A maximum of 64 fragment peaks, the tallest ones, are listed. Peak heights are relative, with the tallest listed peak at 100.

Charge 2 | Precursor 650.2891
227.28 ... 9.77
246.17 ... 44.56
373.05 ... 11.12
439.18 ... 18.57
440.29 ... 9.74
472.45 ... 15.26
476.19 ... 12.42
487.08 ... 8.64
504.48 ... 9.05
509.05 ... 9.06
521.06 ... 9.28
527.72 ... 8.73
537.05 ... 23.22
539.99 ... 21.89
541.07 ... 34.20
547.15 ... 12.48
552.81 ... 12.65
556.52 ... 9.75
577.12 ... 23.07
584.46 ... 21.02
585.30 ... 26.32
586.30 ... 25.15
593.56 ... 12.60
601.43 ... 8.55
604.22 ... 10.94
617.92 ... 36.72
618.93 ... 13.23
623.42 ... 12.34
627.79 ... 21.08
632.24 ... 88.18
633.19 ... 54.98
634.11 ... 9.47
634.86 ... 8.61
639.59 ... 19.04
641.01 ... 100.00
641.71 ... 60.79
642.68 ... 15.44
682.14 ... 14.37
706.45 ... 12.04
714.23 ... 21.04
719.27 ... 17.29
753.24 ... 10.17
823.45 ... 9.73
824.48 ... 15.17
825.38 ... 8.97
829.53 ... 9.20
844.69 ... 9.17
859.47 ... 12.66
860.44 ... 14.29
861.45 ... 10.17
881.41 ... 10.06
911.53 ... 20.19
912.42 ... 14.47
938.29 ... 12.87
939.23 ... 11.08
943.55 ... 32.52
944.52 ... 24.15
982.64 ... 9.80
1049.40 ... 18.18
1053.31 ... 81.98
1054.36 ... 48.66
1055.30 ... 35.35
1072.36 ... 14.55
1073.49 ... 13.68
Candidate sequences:
1) SDDASANVEYTK	99%
Theoretical neutral mass: 1298.5626 Da
Explained intensity: 16%
Bonds covered: 5 of 11
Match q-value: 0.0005
From protein: L-aspartate oxidase (KP509_29G019000, A0A8T2R582)
Measured neutral mass: 1298.564 Da
Residues the ladder does not order: S1-D3, V8-K12
Peaks accounted for: 641.01 (parent-H2O++); 911.53 (y8); 639.59 (y5); 824.48 (y7); 912.42 (y8 13C); 547.15 (b6); 476.19 (b5); 982.64 (y9); 825.38 (y7 13C)

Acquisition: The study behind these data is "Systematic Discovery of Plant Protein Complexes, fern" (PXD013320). The biological material was derived from Ceratopteris richardii. Experimental condition: run type: fraction series; material: frond extract; extract: native extract, size exclusion chromatography. Digestion: trypsin. Instrument used: Orbitrap Fusion. MS2 resolution: low (0.5 m/z tolerance).